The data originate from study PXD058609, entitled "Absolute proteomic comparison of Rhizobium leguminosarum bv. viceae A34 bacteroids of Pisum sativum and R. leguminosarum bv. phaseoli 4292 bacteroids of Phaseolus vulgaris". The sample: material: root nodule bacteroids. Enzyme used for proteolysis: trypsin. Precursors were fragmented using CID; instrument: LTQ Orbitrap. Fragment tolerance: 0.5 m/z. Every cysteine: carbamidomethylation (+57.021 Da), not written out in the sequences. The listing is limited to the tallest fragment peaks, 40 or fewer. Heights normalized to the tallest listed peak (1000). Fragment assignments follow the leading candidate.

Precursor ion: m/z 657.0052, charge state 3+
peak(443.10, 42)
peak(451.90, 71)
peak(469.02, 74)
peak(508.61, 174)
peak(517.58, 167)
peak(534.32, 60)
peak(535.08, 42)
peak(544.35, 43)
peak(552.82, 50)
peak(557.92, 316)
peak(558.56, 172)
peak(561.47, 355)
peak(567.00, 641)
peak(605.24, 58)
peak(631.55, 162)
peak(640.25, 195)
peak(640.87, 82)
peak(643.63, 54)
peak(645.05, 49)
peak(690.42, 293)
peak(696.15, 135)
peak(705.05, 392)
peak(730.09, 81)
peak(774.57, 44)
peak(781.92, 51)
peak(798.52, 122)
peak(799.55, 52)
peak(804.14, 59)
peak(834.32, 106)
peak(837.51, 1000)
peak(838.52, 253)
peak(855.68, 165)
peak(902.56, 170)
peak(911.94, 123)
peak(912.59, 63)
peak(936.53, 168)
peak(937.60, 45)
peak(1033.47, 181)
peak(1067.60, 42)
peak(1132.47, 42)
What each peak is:
561.47 y5
690.42 y6 +E
837.51 y7 +F
936.53 y8 +V
469.02 y8^2
1067.60 y9 +M
534.32 y9^2
774.57 b7
902.56 b9 +GA
451.90 b9^2
1033.47 b10 +M
517.58 b10^2
1132.47 b11 +V
567.00 b11^2
640.25 b12^2 +F
705.05 b13^2 +E
781.92 b15^2 +PG
855.68 b16^2 +F
911.94 b17^2 +L
557.92 b11-H2O^2
631.55 b12-H2O^2
696.15 b13-H2O^2
838.52 y7 iso1
937.60 y8 iso1
Candidates:
1. MLNKGTEGAMVFEPGFLK - almost certain
Formula: C89H141N21O25S2
Intensity explained: 80%
Cleavages seen: 9 of 17
Source protein: Pseudoazurin (GGE66_006817, A0A7W9ZZP2)
Residues: 113-130
Stretches of unproven order: M1-E7, G8-A9, P14-G15